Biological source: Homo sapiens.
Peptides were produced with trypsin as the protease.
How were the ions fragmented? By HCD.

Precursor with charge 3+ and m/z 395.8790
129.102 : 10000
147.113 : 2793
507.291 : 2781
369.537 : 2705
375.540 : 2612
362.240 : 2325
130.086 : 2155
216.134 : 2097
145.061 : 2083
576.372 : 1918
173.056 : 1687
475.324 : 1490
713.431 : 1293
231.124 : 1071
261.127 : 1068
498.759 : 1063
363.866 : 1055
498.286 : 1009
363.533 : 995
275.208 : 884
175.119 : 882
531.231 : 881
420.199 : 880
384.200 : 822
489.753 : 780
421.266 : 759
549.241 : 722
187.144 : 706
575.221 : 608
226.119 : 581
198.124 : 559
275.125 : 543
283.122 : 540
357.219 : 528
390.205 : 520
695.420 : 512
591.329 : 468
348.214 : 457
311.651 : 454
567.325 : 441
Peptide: [+43.0058]-EGDKHTLSKK
Reliability: 0.99
Modifications: carbamylation on the N-terminus
Formula: C49H84N16O18
Monoisotopic mass: 1184.6150 Da
Error: +0.2 ppm
Protein match: Protein S100-A6 (S100A6, P06703)
Protein's organism: Homo sapiens
Order not shown by the fragments: G2-D3
Interpreted peaks:
147.113,y1 +K
275.208,y2 +K
362.240,y3 +S
475.324,y4 +L
576.372,y5 +T
713.431,y6 +H
357.219,y6++
421.266,y7++ +K
507.291,y9++ +GD
173.056,b1 +[+43.0058]-E
129.102,y1-H2O
130.086,y1-NH3
695.420,y6-H2O
348.214,y6-H2O++
498.286,y9-H2O++
145.061,a1
390.205,precursor-NH3+++
198.124,int(SK-H2O)
216.134,int(SK)